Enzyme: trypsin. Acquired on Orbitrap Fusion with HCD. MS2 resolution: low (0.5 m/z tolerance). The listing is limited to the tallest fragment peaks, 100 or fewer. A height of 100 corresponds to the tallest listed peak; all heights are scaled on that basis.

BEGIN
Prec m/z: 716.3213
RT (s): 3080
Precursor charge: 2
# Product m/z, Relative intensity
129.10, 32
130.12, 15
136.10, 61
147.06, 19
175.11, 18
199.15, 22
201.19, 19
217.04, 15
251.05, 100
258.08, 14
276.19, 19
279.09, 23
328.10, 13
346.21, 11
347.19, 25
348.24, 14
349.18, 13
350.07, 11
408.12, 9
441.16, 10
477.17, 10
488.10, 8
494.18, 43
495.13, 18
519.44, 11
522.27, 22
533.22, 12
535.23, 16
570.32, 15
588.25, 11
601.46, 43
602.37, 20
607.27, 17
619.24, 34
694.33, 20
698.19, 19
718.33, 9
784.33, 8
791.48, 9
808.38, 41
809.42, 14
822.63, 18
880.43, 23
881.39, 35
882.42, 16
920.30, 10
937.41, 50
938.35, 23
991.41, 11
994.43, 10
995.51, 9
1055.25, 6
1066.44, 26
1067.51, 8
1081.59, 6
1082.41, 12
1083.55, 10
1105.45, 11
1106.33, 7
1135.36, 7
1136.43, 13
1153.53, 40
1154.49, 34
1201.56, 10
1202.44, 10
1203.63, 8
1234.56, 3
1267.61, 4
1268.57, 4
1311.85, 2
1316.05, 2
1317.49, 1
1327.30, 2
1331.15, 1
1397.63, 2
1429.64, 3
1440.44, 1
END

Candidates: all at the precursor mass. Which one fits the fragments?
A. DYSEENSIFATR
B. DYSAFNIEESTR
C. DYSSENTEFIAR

The answer is DYSEENSIFATR, option A. Match counts for b and y ions: 12 for A, 7 for B and 4 for C.

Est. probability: 0.99
Fragment matches:
136.10 imm. Y
175.11 y1
251.05 a2
258.08 y2-H2O
276.19 y2
279.09 b2
347.19 y3
477.17 b4-H2O
494.18 y4
495.13 b4
607.27 y5
694.33 y6
808.38 y7
809.42 y7 isotope
920.30 b8-H2O
937.41 y8
1066.44 y9
1153.53 y10
1154.49 y10 isotope